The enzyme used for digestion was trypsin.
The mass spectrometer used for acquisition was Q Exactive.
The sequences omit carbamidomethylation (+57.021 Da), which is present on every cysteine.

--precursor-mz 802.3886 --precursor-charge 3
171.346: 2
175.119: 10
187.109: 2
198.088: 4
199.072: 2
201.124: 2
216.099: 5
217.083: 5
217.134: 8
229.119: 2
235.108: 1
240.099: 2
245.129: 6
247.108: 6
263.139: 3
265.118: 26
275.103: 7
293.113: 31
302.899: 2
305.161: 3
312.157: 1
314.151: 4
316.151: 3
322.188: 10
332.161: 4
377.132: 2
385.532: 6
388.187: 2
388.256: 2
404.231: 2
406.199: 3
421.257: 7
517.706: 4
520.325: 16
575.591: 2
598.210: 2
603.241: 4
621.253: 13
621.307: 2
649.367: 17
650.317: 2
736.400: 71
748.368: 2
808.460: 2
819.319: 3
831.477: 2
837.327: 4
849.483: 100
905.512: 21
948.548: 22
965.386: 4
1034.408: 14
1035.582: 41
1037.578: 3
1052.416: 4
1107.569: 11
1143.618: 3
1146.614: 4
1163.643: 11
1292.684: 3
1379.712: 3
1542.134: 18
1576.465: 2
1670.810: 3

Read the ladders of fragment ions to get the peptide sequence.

The neutral mass calculated from the precursor m/z 802.3886 and charge 3+ is 2404.144 Da.

y-ion ladder, read starting at the C-terminus, from H2O plus a proton (19.018):
y1 175.119: +156.101 = R
y2 322.188: +147.069 = F
y3 421.257: +99.069 = V
y4 520.325: +99.068 = V
y5 649.367: +129.042 = E
y6 736.400: +87.033 = S
y7 849.483: +113.083 = L/I
y8 948.548: +99.065 = V
y9 1035.582: +87.034 = S
y10 1163.643: +128.061 = Q
y11 1292.684: +129.041 = E
y12 1379.712: +87.028 = S
Remainder from the last y ion to MH+: 1025.44 = an open gap

Reading from the N-terminal end, the b series starts at a proton (1.007):
b2 293.113: +292.106 = a gap (could be E + Y, in either order)
b3 406.199: +113.086 = L/I
b5 650.317: +244.118 = a gap (could be F + P, or L/I + M, in either order)

Given the precursor mass, the b ion at 650.317 and the y ion at 1379.712 break bonds that are 376.13 apart: an open gap

These steps get as far as [292.106 Da]L[244.118 Da][376.13 Da]SEQSVLSEVVFR, leaving the gaps open. Mass does not tell L from I, so L stands for either.

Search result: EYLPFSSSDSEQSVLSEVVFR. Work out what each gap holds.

292.106: EY, 292.106 by calculation
244.118: PF, 244.121 by calculation
376.13: SSSD, 376.123 by calculation
Peptide mass: 2404.143 Da (calculated).

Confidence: 99%
Peak assignments: y1 (175.119), internal SV (187.109), internal QS-H2O (198.088), internal SE-H2O (199.072), internal LS (201.124), internal QS (216.099), internal SE (217.083), internal PF-CO (217.134), internal EV (229.119), internal FS (235.108), internal PF (245.129), a2 (265.118), b2-H2O (275.103), b2 (293.113), y2-NH3 (305.161), internal PFS-H2O (314.151), internal SEV (316.151), y2 (322.188), internal PFS (332.161), internal SSSD (377.132), b3-H2O (388.187), y3-NH3 (404.231), b3 (406.199), y3 (421.257), y4 (520.325), internal PFSSSD (621.253), y5 (649.367), b5 (650.317), y6 (736.400), y7-H2O (831.477), y7 (849.483), y8 (948.548), y9 (1035.582), y10-NH3 (1146.614), y10 (1163.643), y11 (1292.684), y12 (1379.712)
Probably co-isolated: VYNFAGLYEQISDPSAVYAGIK (3+), giving b2 (263.139), y4 (388.256), y8 (808.460), y9 (905.512), y11 (1107.569)